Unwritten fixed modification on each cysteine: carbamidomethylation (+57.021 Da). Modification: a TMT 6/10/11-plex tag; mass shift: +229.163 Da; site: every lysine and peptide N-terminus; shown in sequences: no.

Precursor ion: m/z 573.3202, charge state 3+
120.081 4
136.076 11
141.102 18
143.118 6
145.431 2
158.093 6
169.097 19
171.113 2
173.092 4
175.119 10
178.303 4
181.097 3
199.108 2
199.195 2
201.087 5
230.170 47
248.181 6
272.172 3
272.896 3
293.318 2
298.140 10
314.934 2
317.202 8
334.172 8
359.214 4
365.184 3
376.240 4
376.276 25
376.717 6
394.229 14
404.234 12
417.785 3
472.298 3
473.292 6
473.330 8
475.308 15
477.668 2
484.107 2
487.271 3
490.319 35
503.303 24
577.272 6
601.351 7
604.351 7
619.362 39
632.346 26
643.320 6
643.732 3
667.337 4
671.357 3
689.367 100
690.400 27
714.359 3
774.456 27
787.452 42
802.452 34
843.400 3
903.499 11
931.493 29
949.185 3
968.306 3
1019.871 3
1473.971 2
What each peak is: 376.28 y1 | 490.32 y2 | 619.36 y3 | 690.40 y4 | 787.45 y5 | 394.23 y5^2 | 317.20 b1 | 404.23 b2 | 503.30 b3 | 632.35 b4 | 689.37 b5 | 802.45 b6 | 931.49 b7 | 473.29 y2-NH3 | 601.35 y3-H2O | 671.36 b5-H2O | 376.24 a2 | 475.31 a3 | 604.35 a4 | 774.46 a6 | 903.50 a7 | 141.10 internal PA-CO | 143.12 internal GL-CO | 169.10 internal PA | 171.11 internal GL | 173.09 internal AE-CO | 201.09 internal AE | 298.14 internal EPA | 230.17 intact tag
Putative peptide: SSVEGLEPAENK (very strong, 99%)
Elemental formula: C68[13C]8H126N16[15N]2O26
Calculated monoisotopic mass: 1716.9300 Da
Error: +5.1 ppm
Intensity explained: 81%
Cleavages seen: 11 of 11
Protein: Signal recognition particle 14 kDa protein (Srp14, P16254)
Location: 44-55
Neutral mass: 1716.939 Da
Order taken from the database: none

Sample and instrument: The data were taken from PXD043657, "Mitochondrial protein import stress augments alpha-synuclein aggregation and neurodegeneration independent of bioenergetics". Sample origin: Mus musculus. The sample: material: spinal cord, Triton X-100 insoluble fraction; extract: 0.5% Triton X-100 insoluble fraction. The digesting enzyme was trypsin. Mass spectrometer used: Orbitrap Fusion Lumos.